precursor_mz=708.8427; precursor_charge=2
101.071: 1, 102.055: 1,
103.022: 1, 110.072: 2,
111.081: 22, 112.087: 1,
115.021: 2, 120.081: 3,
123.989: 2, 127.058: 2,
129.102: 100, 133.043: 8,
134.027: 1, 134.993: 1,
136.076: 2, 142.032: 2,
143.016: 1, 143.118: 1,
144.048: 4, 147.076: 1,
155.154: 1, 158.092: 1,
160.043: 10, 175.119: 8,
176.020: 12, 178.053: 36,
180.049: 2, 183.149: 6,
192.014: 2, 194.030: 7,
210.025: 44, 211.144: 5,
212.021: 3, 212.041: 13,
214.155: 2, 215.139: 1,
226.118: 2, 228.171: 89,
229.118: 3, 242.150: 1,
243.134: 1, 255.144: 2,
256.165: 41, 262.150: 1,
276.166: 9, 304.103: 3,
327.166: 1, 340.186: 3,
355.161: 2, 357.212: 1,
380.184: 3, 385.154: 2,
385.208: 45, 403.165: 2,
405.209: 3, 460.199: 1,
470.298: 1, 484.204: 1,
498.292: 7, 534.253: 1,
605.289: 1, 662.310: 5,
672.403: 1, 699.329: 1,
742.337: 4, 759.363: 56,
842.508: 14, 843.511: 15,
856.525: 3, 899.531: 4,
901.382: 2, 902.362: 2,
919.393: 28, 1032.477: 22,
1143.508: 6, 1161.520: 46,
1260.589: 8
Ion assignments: y1 at 175.119 | y2 at 276.166 | y3 at 405.209 | y4 at 534.253 | y5 at 605.289 | y6 at 662.310 | y7 at 759.363 | y7^2+ at 380.184 | y8 at 919.393 | y8^2+ at 460.199 | y9 at 1032.477 | y10 at 1161.520 | y11 at 1260.589 | b2 at 256.165 | b3 at 385.208 | b4 at 498.292 | y1-NH3 at 158.092 | y7-NH3 at 742.337 | y8-H2O at 901.382 | y8-NH3 at 902.362 | y10-H2O at 1143.508 | a1 at 129.102 | a2 at 228.171 | a3 at 357.212 | a4 at 470.298 | int(EL-CO) at 215.139 | int(PGA) at 226.118 | int(VE) at 229.118 | int(EL) at 243.134 | int(PGAE) at 355.161 | int(ELC(+57.02)-H2O) at 385.154 | int(ELC(+57.02)) at 403.165 | int(PGAEE) at 484.204 | imm. E at 102.055 | imm. R-NH3 at 112.087 | imm. C(cam) at 133.043
Proposed peptide: (+57.02)-VVELC(+57.02)PGAEETR
Estimated confidence: fairly high
Mods: carbamidomethylation on the N-terminus and carbamidomethylation on C5 | Theoretical neutral mass: 1415.6715 Da | Measured neutral mass: 1415.671 Da | Order taken from the database: none

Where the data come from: The biological material was derived from Macrostomum lignano. Experimental condition: strain: DV1; material: adhesive footprints. The proteins had been digested by trypsin. The spectra come from Q Exactive, and fragmentation was by HCD.